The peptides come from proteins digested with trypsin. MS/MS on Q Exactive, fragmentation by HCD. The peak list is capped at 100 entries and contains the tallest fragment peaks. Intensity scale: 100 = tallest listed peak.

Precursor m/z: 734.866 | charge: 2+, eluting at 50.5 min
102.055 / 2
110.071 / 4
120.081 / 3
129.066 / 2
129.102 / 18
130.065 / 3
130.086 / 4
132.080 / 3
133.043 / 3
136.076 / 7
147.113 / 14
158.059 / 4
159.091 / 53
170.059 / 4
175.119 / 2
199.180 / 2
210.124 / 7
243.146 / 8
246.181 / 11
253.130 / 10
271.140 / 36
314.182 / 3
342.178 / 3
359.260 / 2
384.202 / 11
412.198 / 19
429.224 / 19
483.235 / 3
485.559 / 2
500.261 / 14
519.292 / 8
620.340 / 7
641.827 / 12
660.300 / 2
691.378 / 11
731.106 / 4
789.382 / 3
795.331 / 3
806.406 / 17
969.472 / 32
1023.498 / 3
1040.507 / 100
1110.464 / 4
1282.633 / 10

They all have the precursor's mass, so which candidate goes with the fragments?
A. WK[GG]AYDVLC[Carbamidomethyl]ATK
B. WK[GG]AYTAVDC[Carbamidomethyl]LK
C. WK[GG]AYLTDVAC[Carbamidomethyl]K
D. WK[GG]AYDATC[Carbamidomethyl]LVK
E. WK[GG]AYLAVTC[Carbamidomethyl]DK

The answer is D. Tally of matched b and y ions: 9 for A, 8 for B, 8 for C, 14 for D and 8 for E.

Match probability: 99%
Fragment annotation: 147.113 (y1), 246.181 (y2), 359.260 (y3), 519.292 (y4), 620.340 (y5), 691.378 (y6), 806.406 (y7), 969.472 (y8), 1040.507 (y9), 1282.633 (y10), 641.827 (y10++), 429.224 (b2), 500.261 (b3), 1110.464 (b8), 129.102 (y1-H2O), 130.086 (y1-NH3), 789.382 (y7-NH3), 412.198 (b2-NH3), 483.235 (b3-NH3), 314.182 (K[GG]A internal), 133.043 (Imm-C(cam)), 136.076 (Imm-Y), 159.091 (Imm-W)